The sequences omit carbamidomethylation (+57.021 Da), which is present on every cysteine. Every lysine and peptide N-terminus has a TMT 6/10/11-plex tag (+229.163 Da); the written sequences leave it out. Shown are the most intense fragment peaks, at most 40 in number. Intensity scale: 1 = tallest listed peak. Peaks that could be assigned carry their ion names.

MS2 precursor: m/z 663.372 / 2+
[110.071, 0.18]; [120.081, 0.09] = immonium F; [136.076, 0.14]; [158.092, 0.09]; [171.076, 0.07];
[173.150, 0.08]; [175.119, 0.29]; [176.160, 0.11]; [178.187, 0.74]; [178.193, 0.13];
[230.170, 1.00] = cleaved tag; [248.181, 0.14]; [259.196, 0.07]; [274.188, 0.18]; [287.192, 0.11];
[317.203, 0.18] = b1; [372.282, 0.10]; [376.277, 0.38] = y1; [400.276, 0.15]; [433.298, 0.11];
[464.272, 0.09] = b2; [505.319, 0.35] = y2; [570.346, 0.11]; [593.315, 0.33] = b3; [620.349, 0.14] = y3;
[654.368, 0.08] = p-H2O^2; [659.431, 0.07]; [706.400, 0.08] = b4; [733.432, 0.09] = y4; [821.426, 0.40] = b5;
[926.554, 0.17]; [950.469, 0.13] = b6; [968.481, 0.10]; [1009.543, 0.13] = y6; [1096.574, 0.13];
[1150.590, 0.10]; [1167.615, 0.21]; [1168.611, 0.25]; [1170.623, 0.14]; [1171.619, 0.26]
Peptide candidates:
1. SFELDEK, near certain, 99%
PTMs: only the fixed ones | Formula: C54[13C]8H98N10[15N]2O19 | Cleavages seen: 6 of 6 | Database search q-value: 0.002 | From protein: Atlastin-3 (ATL3, Q6DD88) | Species: Homo sapiens | Measured neutral mass: 1324.729 Da | Residues the ladder does not order: none

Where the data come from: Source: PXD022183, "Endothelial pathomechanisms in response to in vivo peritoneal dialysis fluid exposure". Material from Homo sapiens was analysed. Cleavage enzyme: trypsin. Tandem mass spectra were obtained on Q Exactive by means of HCD fragmentation.